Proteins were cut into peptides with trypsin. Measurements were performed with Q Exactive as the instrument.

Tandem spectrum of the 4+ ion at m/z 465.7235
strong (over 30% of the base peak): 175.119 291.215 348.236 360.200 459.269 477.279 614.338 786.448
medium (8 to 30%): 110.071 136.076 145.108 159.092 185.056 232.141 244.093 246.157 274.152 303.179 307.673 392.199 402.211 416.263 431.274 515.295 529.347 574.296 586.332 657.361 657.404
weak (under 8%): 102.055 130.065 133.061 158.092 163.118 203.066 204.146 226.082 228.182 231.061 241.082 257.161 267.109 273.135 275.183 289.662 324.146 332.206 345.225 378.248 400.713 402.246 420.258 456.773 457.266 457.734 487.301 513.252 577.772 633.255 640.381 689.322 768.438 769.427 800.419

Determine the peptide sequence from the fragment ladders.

Precursor m/z = 465.7235, charge = 4+, neutral mass = 1858.865 Da.

The y ladder begins at 19.018 (water plus a proton) and is read from the C-terminus:
y1 291.215: +272.197 = K(+144.10)
y2 348.236: +57.021 = G
y3 477.279: +129.043 = E
y4 614.338: +137.059 = H
y5 800.419: +186.081 = W
MH+ exceeds the last y ion by 1059.45, corresponding to a gap, left open

Stepping through the b ions from the N-terminus, beginning from a proton (1.007):
b1 232.141: +231.134 = S with the terminal +144.10
b2 303.179: +71.038 = A
b3 360.200: +57.021 = G
b4 459.269: +99.069 = V
b5 574.296: +115.027 = D
b6 689.322: +115.026 = D

Between the cleavages of b 689.322 and y 800.419, by the precursor mass: 371.14 = a gap, left open

Reading, N- to C-terminus: (itraq4)-SAGVDD[371.14]WHEGK(itraq4) (unresolved stretches are given as masses).

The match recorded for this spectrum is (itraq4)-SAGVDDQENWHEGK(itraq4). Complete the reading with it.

Gap 371.14 -> QEN (371.144)
Calculated mass 1858.869 Da; observed 1858.865 Da.

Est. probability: 99%
Assignments: 360.20 -> b3, 348.24 -> y2, 459.27 -> b4, 477.28 -> y3, 614.34 -> y4, 291.22 -> y1, 307.67 -> y4++, 574.30 -> b5, 110.07 -> immonium H, 431.27 -> a4, 145.11 -> cleaved tag, 159.09 -> immonium W, 303.18 -> b2, 232.14 -> b1, 392.20 -> y5-NH3++, 244.09 -> int(DQ), 231.06 -> int(DD), 689.32 -> b6, 577.77 -> y8-NH3++, 400.71 -> y5++, 267.11 -> int(HE), 513.25 -> y7-H2O++, 324.15 -> int(WH), 800.42 -> y5, 102.06 -> immonium E, 203.07 -> int(DD-CO), 457.73 -> y6++, 275.18 -> a2, 204.15 -> a1, 332.21 -> a3